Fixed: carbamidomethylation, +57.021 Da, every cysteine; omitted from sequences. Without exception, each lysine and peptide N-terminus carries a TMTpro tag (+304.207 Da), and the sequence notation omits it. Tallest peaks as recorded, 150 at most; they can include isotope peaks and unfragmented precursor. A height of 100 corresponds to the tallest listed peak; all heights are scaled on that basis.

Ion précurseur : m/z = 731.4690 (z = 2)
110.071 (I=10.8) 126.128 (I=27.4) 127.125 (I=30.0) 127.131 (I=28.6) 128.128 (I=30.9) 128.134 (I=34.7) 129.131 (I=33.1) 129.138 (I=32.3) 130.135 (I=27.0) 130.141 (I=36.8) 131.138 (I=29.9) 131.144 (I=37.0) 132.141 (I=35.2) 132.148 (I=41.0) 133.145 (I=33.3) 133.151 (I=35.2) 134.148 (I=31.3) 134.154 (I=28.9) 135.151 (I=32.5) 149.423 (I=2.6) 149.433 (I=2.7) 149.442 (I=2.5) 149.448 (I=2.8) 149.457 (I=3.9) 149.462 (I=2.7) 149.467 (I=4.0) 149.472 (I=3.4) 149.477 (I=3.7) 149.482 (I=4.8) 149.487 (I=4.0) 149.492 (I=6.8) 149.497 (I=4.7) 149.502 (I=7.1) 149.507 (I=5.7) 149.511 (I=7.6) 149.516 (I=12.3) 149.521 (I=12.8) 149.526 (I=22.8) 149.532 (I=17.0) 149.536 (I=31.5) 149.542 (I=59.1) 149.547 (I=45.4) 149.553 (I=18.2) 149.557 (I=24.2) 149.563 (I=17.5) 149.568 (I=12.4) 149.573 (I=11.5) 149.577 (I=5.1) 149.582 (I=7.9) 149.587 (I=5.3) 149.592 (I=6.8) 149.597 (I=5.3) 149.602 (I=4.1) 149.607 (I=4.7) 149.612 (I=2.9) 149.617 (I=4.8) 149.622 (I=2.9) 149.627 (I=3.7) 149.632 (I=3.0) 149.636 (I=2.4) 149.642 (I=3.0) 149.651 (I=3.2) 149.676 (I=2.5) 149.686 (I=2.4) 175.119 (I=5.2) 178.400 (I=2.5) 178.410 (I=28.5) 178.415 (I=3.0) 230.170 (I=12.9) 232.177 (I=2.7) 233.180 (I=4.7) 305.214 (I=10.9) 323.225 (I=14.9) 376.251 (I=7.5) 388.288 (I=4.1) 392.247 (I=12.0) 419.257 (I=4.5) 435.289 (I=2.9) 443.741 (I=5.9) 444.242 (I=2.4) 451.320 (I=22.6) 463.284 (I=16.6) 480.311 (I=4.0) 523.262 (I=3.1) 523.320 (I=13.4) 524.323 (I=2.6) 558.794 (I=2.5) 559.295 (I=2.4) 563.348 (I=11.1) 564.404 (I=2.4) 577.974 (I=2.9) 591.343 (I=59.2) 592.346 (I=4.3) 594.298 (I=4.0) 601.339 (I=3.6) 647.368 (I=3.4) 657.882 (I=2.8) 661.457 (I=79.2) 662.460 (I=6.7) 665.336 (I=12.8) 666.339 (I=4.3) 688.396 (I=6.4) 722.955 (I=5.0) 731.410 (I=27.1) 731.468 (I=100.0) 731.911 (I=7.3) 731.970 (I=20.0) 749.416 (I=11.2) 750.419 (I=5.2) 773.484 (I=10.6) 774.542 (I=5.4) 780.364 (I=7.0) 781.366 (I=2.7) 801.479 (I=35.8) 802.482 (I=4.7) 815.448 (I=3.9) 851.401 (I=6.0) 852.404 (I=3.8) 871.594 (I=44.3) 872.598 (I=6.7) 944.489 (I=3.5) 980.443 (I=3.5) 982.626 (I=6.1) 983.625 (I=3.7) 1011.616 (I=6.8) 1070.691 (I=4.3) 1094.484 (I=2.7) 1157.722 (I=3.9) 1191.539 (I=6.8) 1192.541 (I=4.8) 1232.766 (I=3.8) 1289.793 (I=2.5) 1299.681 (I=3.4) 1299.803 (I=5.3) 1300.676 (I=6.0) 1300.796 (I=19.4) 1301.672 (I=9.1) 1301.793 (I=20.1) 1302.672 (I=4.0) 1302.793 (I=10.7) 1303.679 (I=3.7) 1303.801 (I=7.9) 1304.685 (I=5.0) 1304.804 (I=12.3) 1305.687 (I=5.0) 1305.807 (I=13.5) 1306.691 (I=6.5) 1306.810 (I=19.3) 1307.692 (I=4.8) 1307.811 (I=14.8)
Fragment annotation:
451.320	y1
564.404	y2
661.457	y3
774.542	y4
871.594	y5
1070.691	y7
392.247	b1
463.284	b2
591.343	b3
688.396	b4
801.479	b5
1011.616	b7
982.626	y6-NH3
435.289	a2
563.348	a3
773.484	a5
983.625	a7
722.955	precursor-NH3²⁺
731.468	precursor²⁺
305.214	intact tag
126.128	reporter
127.125	reporter
127.131	reporter
128.128	reporter
128.134	reporter
129.131	reporter
129.138	reporter
130.135	reporter
130.141	reporter
131.138	reporter
131.144	reporter
132.141	reporter
132.148	reporter
133.145	reporter
133.151	reporter
134.148	reporter
134.154	reporter
135.151	reporter
592.346	b3 M+1
662.460	y3 M+1
731.970	precursor²⁺ M+1
802.482	b5 M+1
872.598	y5 M+1
Peptide candidates: {"SAQPLPLK": 0.99}
Formula: C55[13C]14H118N12[15N]4O17
Precursor error: +1.5 ppm
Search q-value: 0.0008
Residues whose order the peaks leave open: none

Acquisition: Source species: Homo sapiens. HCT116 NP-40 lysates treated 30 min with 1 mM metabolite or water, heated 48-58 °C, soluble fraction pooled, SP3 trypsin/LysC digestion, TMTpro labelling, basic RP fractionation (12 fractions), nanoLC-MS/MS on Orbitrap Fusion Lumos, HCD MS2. Protease: trypsin. Spectra were recorded on Orbitrap Fusion Lumos using HCD fragmentation.